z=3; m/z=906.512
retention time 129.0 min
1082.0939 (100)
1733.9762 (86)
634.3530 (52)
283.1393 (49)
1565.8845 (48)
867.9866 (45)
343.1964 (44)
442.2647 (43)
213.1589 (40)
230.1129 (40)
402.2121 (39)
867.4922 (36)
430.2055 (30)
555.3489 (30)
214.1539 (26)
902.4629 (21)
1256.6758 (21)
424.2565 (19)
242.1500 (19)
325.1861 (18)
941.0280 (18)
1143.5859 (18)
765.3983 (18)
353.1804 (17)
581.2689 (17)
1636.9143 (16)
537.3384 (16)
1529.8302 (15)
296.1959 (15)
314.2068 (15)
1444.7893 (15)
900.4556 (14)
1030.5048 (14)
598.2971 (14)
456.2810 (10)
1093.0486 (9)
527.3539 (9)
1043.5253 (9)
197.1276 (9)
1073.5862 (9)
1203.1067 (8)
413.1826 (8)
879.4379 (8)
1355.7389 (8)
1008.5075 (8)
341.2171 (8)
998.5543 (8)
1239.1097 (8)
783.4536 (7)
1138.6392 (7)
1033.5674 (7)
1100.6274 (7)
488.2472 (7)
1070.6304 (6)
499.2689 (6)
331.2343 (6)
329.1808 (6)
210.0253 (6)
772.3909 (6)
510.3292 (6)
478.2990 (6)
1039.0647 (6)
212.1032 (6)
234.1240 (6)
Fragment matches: internal-TQ-H2O 212.1032; b2 213.1589; internal-QL-CO 214.1539; internal-TQ 230.1129; internal-QL 242.1500; internal-PAN 283.1393; b3-H2O 296.1959; b3 314.2068; internal-LTQ-H2O 325.1861; internal-LTQ 343.1964; b4-H2O 424.2565; internal-PANF 430.2055; b4 442.2647; internal-LTQL 456.2810; internal-PAPLV 478.2990; internal-PAAFT 488.2472; a5 527.3539; b5-H2O 537.3384; b5 555.3489; internal-PANFPA 598.2971; y6 634.3530; y7 765.3983; y14++ 783.4536; y16++ 867.4922; y16++ isotope 867.9866; y8 902.4629; y17++ 941.0280; y9 1030.5048; y19++ 1033.5674; y20-NH3++ 1073.5862; y20++ 1082.0939; y21++ 1138.6392; y10 1143.5859; y11 1256.6758; y12 1355.7389; y14 1565.8845; y15 1636.9143; y16 1733.9762
ID: VLTQLPANFPAPLVLIQHMPAAFTK (0.99)
PTMs: none
Molecular formula: C129H205N31O31S
Explained intensity: 79%
Backbone bonds with an ion: 16 of 24
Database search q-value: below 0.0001
Protein: Protein-glutamate methylesterase/protein-glutamine glutaminase 1 (cheB1, O87125)
Location: 202-226
Species: Pseudomonas aeruginosa
Order not fixed by the main ion series: V1-L2, A7-N8, P12-L13, P20-K25

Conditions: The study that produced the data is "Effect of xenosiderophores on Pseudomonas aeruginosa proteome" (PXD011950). The sample originates from Pseudomonas aeruginosa PAO1. The study asks how Pseudomonas aeruginosa changes its proteome when it senses siderophores made by other microbes (xenosiderophores). PAO1 was grown under iron starvation with or without different xenosiderophores, and cell lysates were analysed by shotgun proteomics in biological triplicates. Experimental condition: strain: PAO1; material: cell lysate; medium: iron-starvation medium. The proteins had been digested by trypsin. Recorded on Q Exactive.